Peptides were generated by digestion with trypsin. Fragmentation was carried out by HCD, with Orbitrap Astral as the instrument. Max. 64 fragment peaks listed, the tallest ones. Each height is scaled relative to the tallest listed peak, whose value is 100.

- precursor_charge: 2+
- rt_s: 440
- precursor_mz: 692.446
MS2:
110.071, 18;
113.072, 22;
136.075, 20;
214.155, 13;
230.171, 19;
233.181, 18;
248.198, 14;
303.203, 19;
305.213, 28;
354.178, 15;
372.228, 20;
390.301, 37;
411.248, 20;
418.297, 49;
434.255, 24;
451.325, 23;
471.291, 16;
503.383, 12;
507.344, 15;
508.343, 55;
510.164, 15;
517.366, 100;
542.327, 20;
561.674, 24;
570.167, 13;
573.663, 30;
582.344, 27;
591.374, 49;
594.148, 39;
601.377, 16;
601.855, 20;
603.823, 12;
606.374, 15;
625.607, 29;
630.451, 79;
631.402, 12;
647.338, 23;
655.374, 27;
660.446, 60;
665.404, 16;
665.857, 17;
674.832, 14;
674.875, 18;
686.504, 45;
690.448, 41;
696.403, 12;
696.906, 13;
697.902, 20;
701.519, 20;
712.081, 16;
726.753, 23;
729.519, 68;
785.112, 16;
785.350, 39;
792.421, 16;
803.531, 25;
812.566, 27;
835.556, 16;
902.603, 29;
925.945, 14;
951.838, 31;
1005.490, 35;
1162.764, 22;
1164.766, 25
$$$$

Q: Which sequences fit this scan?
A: {"[TMTpro]-LVIVM[Oxidation]GK[TMTpro]": "firm"}

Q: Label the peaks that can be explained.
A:
mz,ion
305.213,tag ion
390.301,a1
418.297,b1
451.325,y1
508.343,y2
517.366,b2
591.374,y3-CH4SO
630.451,b3
655.374,y3
660.446,precursor-CH4SO²⁺
690.448,y4-CH4SO
701.519,a4
729.519,b4
803.531,y5-CH4SO
902.603,y6-CH4SO

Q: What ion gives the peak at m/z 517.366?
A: The ion b2 gives the peak at m/z 517.366; it corresponds to the first 2 residues (LV), charge 1+.

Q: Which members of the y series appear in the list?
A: y1, y2 and y3.